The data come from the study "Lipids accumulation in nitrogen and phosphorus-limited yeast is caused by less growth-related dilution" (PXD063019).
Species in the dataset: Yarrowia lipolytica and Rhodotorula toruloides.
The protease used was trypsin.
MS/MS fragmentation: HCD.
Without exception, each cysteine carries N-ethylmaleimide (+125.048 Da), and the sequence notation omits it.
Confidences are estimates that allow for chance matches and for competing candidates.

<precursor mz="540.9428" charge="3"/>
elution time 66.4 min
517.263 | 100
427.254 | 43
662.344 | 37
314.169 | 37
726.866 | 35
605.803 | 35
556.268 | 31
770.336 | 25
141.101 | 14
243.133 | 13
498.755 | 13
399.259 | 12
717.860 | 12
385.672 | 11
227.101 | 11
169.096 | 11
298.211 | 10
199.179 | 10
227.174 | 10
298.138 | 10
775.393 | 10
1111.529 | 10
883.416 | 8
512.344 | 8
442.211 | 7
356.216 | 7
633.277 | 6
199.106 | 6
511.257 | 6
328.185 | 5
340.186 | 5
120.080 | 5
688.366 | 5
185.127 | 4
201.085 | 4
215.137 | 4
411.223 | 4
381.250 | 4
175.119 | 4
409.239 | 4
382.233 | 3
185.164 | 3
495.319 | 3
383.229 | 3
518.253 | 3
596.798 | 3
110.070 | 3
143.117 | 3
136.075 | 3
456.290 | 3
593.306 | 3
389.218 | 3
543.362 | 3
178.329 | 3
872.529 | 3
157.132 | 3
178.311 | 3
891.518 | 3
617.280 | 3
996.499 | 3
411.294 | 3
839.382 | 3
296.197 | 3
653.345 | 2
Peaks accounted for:
175.119 → y1
633.277 → y5
770.336 → y6
385.672 → y6^2
883.416 → y7
442.211 → y7^2
996.499 → y8
498.755 → y8^2
1111.529 → y9
556.268 → y9^2
605.803 → y10^2
662.344 → y11^2
726.866 → y12^2
775.393 → y13^2
517.263 → y13^3
169.096 → b2
298.138 → b3
411.223 → b4
596.798 → y10-18^2
653.345 → y11-18^2
717.860 → y12-18^2
141.101 → a2
383.229 → a4
199.106 → PE-28 internal
199.179 → LI-28 internal
215.137 → EL-28 internal
227.101 → PE internal
227.174 → LI internal
243.133 → EL internal
328.185 → LVD internal
340.186 → PEL internal
110.070 → immonium H
Best candidate: APELVDLIHSHSM[Oxidation]R [0.99]
Theoretical neutral mass: 1619.8090 Da | Matched intensity: 69% | Bond coverage: 10 of 13 | Species: Rhodotorula toruloides | Measured neutral mass: 1619.807 Da | Residues the ladder does not order: S10-M13